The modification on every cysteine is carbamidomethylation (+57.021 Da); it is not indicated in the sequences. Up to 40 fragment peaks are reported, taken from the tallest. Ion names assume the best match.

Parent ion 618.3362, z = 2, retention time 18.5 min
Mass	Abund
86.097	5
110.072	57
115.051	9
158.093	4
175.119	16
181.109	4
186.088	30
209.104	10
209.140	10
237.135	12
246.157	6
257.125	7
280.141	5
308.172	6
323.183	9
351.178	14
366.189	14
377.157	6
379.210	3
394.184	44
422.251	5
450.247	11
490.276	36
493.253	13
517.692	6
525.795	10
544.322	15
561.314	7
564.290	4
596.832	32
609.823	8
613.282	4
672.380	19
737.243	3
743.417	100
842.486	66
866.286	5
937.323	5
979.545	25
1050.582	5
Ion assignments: y1 +R at 175.119, y2 +A at 246.157, y5 +GQI at 544.322, y6 +Q at 672.380, y7 +A at 743.417, y8 +V at 842.486, y9 +H at 979.545, y9²⁺ at 490.276, y10 +A at 1050.582, y10²⁺ at 525.795, y11²⁺ +A at 561.314, b1 +(carb)-A at 115.051, b2 +A at 186.088, b3 +A at 257.125, b4 +H at 394.184, b5 +V at 493.253, b6 +A at 564.290, a2 at 158.093, a4 at 366.189, precursor-NH3²⁺ at 609.823, internal AH-CO at 181.109, internal AH at 209.104, internal HV-CO at 209.140, internal HV at 237.135, internal AAH at 280.141, internal AHV at 308.172, internal AAHV at 379.210, imm. L/I at 86.097, imm. H at 110.072
Interpretation: (carb)-AAAHVAQGQIAR (high, 85%)
Formula: C51H86N20O16; Monoisotopic mass: 1234.6531 Da; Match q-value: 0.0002; Stretches of unproven order: G8-I10

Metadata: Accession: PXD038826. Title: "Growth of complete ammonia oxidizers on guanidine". Organism of origin: Candidatus Nitrospira inopinata. Proteins were cut into peptides with trypsin. Instrument: Q Exactive HF, HCD.